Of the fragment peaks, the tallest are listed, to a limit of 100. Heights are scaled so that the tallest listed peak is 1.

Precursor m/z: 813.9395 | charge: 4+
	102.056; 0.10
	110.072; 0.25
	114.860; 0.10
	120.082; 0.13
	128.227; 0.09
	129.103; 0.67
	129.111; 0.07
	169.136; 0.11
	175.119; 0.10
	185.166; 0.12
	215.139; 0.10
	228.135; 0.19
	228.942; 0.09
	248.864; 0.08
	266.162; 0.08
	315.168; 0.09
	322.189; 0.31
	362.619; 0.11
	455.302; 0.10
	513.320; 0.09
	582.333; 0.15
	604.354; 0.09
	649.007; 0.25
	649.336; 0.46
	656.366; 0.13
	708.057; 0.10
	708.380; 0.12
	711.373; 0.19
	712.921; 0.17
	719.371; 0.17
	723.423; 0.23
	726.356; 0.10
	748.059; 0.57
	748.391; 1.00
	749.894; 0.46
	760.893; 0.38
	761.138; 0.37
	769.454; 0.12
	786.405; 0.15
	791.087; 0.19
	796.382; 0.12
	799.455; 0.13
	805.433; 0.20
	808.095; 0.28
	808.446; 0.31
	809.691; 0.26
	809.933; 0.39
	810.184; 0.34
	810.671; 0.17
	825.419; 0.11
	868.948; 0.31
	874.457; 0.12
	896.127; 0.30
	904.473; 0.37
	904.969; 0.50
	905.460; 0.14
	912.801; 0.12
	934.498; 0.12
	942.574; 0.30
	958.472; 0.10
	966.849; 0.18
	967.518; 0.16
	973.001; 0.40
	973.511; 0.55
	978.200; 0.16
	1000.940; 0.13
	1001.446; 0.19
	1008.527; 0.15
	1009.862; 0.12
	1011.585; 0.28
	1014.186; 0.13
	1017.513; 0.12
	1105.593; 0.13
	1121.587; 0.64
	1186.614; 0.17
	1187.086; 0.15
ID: KVQVINSLEPSIHALSDEELRDKTVEFR [90%]
PTMs: none | Theoretical neutral mass: 3251.7150 Da | Mass error: +4.3 ppm | Bonds covered: 11 of 27 | Species: Acididesulfobacillus acetoxydans | Observed mass: 3251.729 Da | Order not shown by the fragments: K1-V4, I5-S7, L8-E9, P10-I12, L15-D17, L20-D22, K23-E26
Marked peaks:
ion	m/z
y1+	175.12
y2+	322.19
y9++	582.33
y11++	711.37
y14++	868.95
y15++	904.47
y16++	973.00
y16+++	649.01
y19++	1121.59
y19+++	748.06
b4+	455.30
b7+	769.45
b9+	1011.59
b13++	723.42
b22+++	825.42
prec-NH3++++	809.69
internal-INS	315.17
internal-LRDK	513.32
imm(E)	102.06
imm(H)	110.07
imm(F)	120.08
y16+++ M+1	649.34
y19+++ M+1	748.39
y15++ M+1	904.97
y16++ M+1	973.51

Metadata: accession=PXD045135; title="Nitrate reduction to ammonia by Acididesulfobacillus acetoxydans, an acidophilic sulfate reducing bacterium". Species sampled: Acididesulfobacillus acetoxydans. Sample conditions: strain: DSM 29876; material: cells; medium: anoxic basal medium with glycerol and yeast extract; time: mid-exponential phase; treatment: nitrate as electron acceptor (20 mM nitrate). For digestion, trypsin was used. Data were collected with HCD fragmentation on Orbitrap Exploris 480.